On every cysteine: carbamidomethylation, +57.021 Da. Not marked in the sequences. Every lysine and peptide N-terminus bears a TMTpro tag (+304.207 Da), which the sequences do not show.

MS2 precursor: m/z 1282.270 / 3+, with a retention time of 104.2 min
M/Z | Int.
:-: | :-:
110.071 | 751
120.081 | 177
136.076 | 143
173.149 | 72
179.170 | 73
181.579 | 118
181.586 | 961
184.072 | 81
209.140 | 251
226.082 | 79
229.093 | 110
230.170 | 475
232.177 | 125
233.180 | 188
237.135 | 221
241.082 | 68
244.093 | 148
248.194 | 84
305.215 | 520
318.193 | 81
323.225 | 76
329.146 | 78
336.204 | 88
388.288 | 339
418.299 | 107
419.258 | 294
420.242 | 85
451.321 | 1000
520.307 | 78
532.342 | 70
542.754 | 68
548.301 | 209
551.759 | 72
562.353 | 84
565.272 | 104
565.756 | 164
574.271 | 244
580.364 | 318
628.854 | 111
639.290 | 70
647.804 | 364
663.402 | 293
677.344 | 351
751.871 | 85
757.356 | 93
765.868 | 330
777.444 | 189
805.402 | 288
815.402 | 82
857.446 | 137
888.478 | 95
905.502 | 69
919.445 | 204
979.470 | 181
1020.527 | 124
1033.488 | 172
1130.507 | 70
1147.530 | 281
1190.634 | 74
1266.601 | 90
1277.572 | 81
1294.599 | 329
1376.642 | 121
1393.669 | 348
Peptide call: NEEQNNNFVHVVNDIENNEGIDQNT(ph)EK
Confidence in the match: 0.99
Mods: phosphorylation on T25 | Calculated monoisotopic mass: 3843.7834 Da | Intensity explained: 64% | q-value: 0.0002 | Protein match: Translation initiation factor eIF2B subunit epsilon (PF3D7_1213900, A0A144A0U7) | Protein positions: 797-823 | Neutral mass: 3843.788 Da | Order taken from the database: V12-D14, I15-T25
Peak assignments: H immonium = 110.071; F immonium = 120.081; int(VH-CO) = 209.140; int(EN-H2O) = 226.082; int(NN) = 229.093; int(VH) = 237.135; int(EN) = 244.093; intact tag = 305.215; int(VND) = 329.146; int(VHV) = 336.204; b1 = 419.258; y1 = 451.321; a2 = 520.307; b2 = 548.301; y2-H2O = 562.353; y2 = 580.364; y3-H3PO4 = 663.402; b3 = 677.344; b10-NH3^2+ = 757.356; b10^2+ = 765.868; y4-H3PO4 = 777.444; b4 = 805.402; b11^2+ = 815.402; y5-H3PO4 = 905.502; b5 = 919.445; b14^2+ = 979.470; y6-H3PO4 = 1020.527; b6 = 1033.488; b7-NH3 = 1130.507; b7 = 1147.530; y8-H3PO4 = 1190.634; a8 = 1266.601; b8-NH3 = 1277.572; b8 = 1294.599; b9-NH3 = 1376.642; b9 = 1393.669

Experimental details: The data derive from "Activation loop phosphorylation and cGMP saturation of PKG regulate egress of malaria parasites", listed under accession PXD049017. Organism: Plasmodium falciparum 3D7. The study examines how stimulation loop phosphorylation (T695) and cGMP binding regulate the Plasmodium falciparum cGMP-dependent protein kinase PKG during egress. Schizonts from a PKG-GFP control line and rapamycin-treated T695A and T695E mutant lines were synchronised with compound 2, released for 15 minutes, and profiled by TMTpro 18-plex phosphoproteomics. All conditions are mixed in each run. Recorded for this sample: strain: 3D7; material: schizonts; treatment: compound 2 for 2 h then washout for 15 min; extract: phosphopeptides (SMOAC TiO2 and Fe-NTA), high pH reversed-phase fraction; tmt mix: PKG-GFP control, pkg T695A and pkg T695E lines (rapamycin treated), 3 biological x 2 technical replicates; fraction: 4. For digestion, trypsin was used. Run on Orbitrap Eclipse, fragmented with HCD.